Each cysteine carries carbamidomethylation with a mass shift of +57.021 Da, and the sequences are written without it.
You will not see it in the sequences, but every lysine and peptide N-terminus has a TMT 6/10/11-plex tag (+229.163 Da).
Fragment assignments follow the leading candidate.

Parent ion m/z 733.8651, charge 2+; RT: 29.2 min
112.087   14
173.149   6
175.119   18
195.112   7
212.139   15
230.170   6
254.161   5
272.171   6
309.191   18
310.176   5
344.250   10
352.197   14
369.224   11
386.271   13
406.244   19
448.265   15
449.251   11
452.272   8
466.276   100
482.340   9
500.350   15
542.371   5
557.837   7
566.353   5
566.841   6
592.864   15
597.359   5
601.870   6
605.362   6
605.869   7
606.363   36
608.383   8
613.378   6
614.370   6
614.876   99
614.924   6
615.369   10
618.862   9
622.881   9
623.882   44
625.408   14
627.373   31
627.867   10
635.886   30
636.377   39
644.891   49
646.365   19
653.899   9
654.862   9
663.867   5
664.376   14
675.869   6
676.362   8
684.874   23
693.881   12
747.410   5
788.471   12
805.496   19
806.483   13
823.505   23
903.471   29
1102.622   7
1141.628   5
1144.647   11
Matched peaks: 175.12 y1 +R; 272.17 y2 +P; 369.22 y3 +P; 466.28 y4 +P; 386.27 b1 +R; 542.37 b2 +R; 254.16 y2-18; 352.20 y3-17; 448.27 y4-18; 449.25 y4-17; 646.37 y6-98; 625.41 b3-98; 903.47 b5-98; 684.87 precursor-98^2+; 112.09 imm. R-17; 230.17 cleaved tag
Likeliest peptide: RRT[Phospho]PT[Phospho]PPPR
Confidence: 0.99
Not ruled out: nothing close
Error: -0.2 ppm; Bond coverage: 6 of 8; Protein match: Serine/arginine repetitive matrix protein 1 (SRRM1, Q8IYB3); Residues: 570-578; Taxon: Homo sapiens; Precursor neutral mass: 1465.716 Da; Order not fixed by the main ion series: T3-T5

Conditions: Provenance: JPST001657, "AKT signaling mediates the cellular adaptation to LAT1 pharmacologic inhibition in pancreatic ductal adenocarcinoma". Material from Homo sapiens was analysed. Digested with trypsin. The instrument in this experiment was Q Exactive.